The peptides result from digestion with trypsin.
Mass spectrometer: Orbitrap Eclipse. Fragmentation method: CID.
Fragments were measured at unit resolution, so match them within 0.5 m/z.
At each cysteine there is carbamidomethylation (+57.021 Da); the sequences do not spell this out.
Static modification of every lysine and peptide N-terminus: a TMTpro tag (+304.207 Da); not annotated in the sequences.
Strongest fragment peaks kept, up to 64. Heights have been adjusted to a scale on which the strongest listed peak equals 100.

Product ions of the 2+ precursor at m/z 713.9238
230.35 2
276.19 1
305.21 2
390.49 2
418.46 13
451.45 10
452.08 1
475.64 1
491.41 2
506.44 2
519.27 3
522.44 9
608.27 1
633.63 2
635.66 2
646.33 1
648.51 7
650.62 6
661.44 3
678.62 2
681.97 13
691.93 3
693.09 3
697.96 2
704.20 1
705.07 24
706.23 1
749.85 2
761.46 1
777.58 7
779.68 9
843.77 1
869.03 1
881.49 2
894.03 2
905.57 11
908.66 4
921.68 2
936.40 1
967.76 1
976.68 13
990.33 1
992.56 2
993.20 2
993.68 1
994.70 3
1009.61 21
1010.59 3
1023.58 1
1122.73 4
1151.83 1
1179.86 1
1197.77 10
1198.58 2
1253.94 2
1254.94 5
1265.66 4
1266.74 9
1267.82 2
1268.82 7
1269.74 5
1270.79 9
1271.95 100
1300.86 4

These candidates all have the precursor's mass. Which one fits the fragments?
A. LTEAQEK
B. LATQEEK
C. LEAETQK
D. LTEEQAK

Choose D, LTEEQAK. In terms of matched b and y ions, the counts are 9 for A, 4 for B, 4 for C and 13 for D.

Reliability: very strong
Peaks accounted for: 418.46: b1; 451.45: y1; 522.44: y2; 633.63: y3-NH3; 648.51: b3; 650.62: y3; 705.07: prec-H2O++; 777.58: b4; 779.68: y4; 905.57: b5; 908.66: y5; 976.68: b6; 992.56: y6-NH3; 1009.61: y6; 1010.59: y6 13C